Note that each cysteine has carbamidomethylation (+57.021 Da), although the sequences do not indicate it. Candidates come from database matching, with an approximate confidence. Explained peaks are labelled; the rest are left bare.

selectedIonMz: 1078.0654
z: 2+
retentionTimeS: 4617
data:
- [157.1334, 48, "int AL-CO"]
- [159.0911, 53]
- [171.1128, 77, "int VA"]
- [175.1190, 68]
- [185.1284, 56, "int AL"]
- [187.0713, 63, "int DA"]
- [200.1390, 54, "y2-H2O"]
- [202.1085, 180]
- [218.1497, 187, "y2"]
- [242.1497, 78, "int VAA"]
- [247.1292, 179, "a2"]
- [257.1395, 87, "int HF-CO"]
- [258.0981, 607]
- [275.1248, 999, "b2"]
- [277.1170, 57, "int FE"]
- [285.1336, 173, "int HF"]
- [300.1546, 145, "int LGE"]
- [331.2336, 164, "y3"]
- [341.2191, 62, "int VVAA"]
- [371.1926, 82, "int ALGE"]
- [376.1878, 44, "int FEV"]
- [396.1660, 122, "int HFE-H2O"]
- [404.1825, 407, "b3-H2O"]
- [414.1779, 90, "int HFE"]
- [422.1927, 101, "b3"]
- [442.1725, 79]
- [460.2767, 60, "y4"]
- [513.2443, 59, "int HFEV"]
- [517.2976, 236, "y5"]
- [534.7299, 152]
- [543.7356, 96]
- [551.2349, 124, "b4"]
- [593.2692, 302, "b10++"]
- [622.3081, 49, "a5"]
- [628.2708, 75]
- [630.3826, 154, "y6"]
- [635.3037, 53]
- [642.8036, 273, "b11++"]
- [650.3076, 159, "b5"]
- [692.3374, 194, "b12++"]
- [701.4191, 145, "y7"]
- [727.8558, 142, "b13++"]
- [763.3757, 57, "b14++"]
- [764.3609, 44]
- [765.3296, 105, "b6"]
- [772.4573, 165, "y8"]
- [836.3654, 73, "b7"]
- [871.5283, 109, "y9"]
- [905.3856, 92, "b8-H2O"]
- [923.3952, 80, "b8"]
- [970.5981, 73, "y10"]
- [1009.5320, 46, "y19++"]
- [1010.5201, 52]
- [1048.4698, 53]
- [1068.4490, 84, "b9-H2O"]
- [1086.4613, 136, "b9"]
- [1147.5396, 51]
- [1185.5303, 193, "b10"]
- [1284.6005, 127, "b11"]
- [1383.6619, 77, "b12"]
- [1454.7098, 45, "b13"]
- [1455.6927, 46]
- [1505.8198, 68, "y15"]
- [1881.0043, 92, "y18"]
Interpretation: HHFEVDASYVVVAALGELAK
How sure: 0.99
PTMs: none
Molecular formula: C99H151N25O29
Precursor error: +2.5 ppm
Intensity explained: 81%
Cleavages seen: 18 of 19
Precursor neutral mass: 2154.116 Da
Stretches of unproven order: A19-K20

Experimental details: Organism: Escherichia coli. Digestion protease: trypsin. Fragment spectra were generated by HCD and measured on Q Exactive.